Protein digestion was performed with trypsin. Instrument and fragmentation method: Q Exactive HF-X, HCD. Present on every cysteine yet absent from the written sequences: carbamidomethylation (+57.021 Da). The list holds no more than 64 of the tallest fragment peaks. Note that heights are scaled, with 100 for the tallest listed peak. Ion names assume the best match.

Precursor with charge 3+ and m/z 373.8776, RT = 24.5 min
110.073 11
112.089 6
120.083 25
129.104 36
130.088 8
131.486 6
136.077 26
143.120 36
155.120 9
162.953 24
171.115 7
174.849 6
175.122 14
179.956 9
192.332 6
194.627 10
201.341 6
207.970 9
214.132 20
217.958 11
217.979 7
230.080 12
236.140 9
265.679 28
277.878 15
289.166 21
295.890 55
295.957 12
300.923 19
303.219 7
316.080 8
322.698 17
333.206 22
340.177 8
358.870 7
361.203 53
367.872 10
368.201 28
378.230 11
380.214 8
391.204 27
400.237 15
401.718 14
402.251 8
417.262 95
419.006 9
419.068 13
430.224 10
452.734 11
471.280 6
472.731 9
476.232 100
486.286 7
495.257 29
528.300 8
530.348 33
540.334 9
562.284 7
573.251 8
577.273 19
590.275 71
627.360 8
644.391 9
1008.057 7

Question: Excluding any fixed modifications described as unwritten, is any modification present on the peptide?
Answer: Yes. What should be reported: deamidation on N4.

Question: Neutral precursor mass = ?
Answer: 1118.611 Da, found by subtracting 1.00728 from the m/z and multiplying the difference by 3.

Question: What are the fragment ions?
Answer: 112.089: Imm-R-NH3 | 120.083: Imm-F | 129.104: y1-H2O | 130.088: y1-NH3 | 214.132: b2 | 230.080: int. N(deam)N | 265.679: y4^2 | 303.219: y2 | 322.698: y5^2 | 333.206: a3 | 361.203: b3 | 367.872: prec-H2O^3 | 368.201: prec-NH3^3 | 380.214: y6^2 | 400.237: y3-NH3 | 417.262: y3 | 476.232: b4 | 530.348: y4 | 562.284: a5 | 573.251: b5-NH3 | 590.275: b5 | 627.360: y5-NH3 | 644.391: y5

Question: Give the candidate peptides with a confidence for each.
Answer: RGFN(deam)NINRK (near certain, 99%)

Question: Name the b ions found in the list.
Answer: b2, b3, b4 and b5.

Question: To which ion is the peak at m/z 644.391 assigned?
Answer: Ion: y5. m/z: 644.391. Corresponds to the last 5 residues (NINRK), charge 1+.

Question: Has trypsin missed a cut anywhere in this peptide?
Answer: 2 found, after R1 and R8.